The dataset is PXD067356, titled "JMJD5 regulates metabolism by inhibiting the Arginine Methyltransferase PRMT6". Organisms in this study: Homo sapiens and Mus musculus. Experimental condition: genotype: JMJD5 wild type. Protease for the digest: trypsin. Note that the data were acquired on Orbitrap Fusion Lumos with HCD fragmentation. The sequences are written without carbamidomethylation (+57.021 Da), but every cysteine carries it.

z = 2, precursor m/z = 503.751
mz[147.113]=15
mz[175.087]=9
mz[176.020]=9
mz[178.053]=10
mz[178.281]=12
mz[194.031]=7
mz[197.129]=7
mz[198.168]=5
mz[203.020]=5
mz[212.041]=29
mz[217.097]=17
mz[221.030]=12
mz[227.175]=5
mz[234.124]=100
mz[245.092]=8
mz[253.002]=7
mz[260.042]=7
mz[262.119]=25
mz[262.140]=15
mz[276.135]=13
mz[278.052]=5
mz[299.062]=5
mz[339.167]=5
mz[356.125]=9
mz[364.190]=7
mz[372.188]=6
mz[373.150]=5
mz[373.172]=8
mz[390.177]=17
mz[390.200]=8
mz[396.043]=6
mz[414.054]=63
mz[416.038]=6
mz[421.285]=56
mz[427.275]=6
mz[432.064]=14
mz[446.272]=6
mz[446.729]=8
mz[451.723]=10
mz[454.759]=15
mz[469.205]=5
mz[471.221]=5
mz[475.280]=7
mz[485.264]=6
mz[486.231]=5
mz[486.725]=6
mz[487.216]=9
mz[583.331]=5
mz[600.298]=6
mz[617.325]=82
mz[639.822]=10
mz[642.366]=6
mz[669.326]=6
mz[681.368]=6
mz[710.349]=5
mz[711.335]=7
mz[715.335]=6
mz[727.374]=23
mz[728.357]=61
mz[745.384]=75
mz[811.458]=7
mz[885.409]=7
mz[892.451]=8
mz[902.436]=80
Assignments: 147.113: y1, 262.140: y2, 390.200: y3, 617.325: y5, 745.384: y6, 892.451: y7, 446.729: y7^2, 262.119: b2, 390.177: b3, 372.188: y3-H2O, 373.172: y3-NH3, 487.216: y4-NH3, 600.298: y5-NH3, 727.374: y6-H2O, 728.357: y6-NH3, 364.190: y6-H2O^2, 245.092: b2-NH3, 373.150: b3-NH3, 486.231: b4-NH3, 234.124: a2, 276.135: int. FQ, 471.221: int. LNQD
Match: NFQLNQDK
Chance of being right: 99%
Alternative assignments: none in contention
Modified residues: none
Molecular formula: C43H67N13O15
Bond coverage: 6 of 7
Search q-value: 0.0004
Order taken from the database: L4-N5